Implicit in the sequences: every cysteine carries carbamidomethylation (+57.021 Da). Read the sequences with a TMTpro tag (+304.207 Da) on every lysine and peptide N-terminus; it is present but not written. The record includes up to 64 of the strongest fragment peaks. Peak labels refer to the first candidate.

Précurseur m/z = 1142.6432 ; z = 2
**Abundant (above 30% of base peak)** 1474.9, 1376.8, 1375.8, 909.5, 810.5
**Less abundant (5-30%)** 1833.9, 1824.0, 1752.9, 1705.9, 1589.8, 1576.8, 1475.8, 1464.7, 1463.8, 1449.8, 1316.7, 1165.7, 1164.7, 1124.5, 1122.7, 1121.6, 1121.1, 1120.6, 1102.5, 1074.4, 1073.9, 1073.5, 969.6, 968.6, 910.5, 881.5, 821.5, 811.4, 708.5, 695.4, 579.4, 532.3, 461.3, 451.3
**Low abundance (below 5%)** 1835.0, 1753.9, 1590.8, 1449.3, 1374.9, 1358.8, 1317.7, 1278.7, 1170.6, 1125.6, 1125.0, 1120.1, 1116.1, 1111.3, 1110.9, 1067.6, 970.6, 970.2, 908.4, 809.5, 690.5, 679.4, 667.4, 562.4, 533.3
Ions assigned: [(451.3, "y1 +K"), (579.4, "y2 +Q"), (708.5, "y3 +E"), (821.5, "y4 +L"), (968.6, "y5 +F"), (1067.6, "y6 +V"), (1164.7, "y7 +P"), (1278.7, "y8 +N"), (1375.8, "y9 +P"), (1474.9, "y10 +V"), (1589.8, "y11 +D"), (1752.9, "y12 +Y"), (1824.0, "y13 +A"), (461.3, "b2 +GV"), (532.3, "b3 +A"), (695.4, "b4 +Y"), (810.5, "b5 +D"), (909.5, "b6 +V"), (1120.6, "b8 +PN"), (1316.7, "b10 +PV"), (1463.8, "b11 +F"), (1576.8, "b12 +L"), (1705.9, "b13 +E"), (1833.9, "b14 +Q"), (562.4, "y2-NH3"), (690.5, "y3-H2O"), (1358.8, "y9-NH3"), (679.4, "y9-H2O^2"), (1102.5, "b8-H2O"), (667.4, "a4"), (881.5, "a6"), (533.3, "b3 M+1"), (811.4, "b5 M+1"), (910.5, "b6 M+1"), (969.6, "y5 M+1"), (1165.7, "y7 M+1"), (1317.7, "b10 M+1"), (1376.8, "y9 M+1"), (1464.7, "b11 M+1"), (1475.8, "y10 M+1"), (1590.8, "y11 M+1"), (1753.9, "y12 M+1"), (1835.0, "b14 M+1")]
Proposed peptides:
1. GVAYDVPNPVFLEQK: near certain, 99%
PTMs: only the fixed ones; Chemical formula: C94[13C]14H168N20[15N]4O29; Bonds covered: 13 of 14; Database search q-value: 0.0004; Protein: Lanosterol 14-alpha demethylase (CYP51A1, Q16850)

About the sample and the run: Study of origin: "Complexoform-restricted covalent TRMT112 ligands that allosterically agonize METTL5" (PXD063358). Taxonomy: Homo sapiens. Conditions of this sample: strain: Ramos; material: cells; extract: streptavidin enrichment of probe-labelled proteins (protein-directed ABPP); method: TMT multiplex, MS3, Orbitrap; multiplexed conditions: DMSO or competitors FWG-1A, FWG-1B, FWG-2A, FWG-2B (50 µM, 3 h) followed by alkyne probes FWG-3A, FWG-3B, FWG-4A, FWG-4B (10 µM, 1 h); fraction: 07. Proteolytic enzyme: trypsin. Fragmentation mode: CID. Fragments were measured at unit resolution, so match them within 0.5 m/z.